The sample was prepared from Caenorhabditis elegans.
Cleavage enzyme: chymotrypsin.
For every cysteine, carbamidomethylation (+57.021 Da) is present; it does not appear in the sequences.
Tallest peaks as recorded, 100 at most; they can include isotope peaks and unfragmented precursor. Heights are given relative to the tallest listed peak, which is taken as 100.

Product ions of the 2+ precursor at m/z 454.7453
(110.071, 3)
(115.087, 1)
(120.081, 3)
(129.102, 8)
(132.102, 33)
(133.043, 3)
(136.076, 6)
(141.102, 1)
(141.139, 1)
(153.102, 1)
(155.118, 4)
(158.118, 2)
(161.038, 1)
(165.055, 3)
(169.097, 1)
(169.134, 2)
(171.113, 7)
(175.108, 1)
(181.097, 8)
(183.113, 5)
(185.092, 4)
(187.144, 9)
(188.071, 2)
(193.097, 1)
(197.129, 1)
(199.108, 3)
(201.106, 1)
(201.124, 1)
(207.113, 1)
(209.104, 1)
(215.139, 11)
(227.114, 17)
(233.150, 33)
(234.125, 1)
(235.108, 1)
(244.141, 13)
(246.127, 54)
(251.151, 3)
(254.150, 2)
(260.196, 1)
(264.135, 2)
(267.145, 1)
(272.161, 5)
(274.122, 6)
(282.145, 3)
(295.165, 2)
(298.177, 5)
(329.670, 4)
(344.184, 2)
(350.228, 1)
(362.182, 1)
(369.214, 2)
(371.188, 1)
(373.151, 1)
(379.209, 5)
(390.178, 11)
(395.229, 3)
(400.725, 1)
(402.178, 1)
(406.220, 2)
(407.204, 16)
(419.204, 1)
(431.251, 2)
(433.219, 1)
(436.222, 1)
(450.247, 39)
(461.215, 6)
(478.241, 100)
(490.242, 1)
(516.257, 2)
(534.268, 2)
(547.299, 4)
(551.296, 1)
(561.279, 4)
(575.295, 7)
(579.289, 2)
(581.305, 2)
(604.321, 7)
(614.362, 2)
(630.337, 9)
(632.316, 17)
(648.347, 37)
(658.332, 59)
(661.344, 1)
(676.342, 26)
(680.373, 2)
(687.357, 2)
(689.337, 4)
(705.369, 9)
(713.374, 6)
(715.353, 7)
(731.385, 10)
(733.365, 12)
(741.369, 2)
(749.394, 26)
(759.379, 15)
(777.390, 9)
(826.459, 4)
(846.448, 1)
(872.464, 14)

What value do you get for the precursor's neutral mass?
Taking the proton mass 1.00728 off the m/z and then multiplying by 2 gives 907.476 Da.

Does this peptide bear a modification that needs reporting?
No.

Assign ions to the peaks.
mz,ion
132.102,y1+
233.150,y2+
431.251,y4+
244.141,b2+
407.204,b3+
478.241,b4+
575.295,b5+
676.342,b6+
777.390,b7+
215.139,y2-H2O+
227.114,b2-NH3+
390.178,b3-NH3+
461.215,b4-NH3+
658.332,b6-H2O+
329.670,b6-H2O++
759.379,b7-H2O+
379.209,a3+
450.247,a4+
547.299,a5+
648.347,a6+
749.394,a7+
141.102,int(AP-CO)
169.097,int(AP)
171.113,int(PT-CO)
181.097,int(PT-H2O)
199.108,int(PT)
207.113,int(YA-CO)
235.108,int(YA)
136.076,immonium Y

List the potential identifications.
  SRYAPTTL (near certain)

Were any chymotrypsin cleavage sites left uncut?
1, on the C-terminal side of Y3.

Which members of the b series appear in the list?
b2, b3, b4, b5, b6 and b7.

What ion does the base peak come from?
m/z 478.241 is identified as b4+, representing the first 4 residues (SRYA), charge 1+.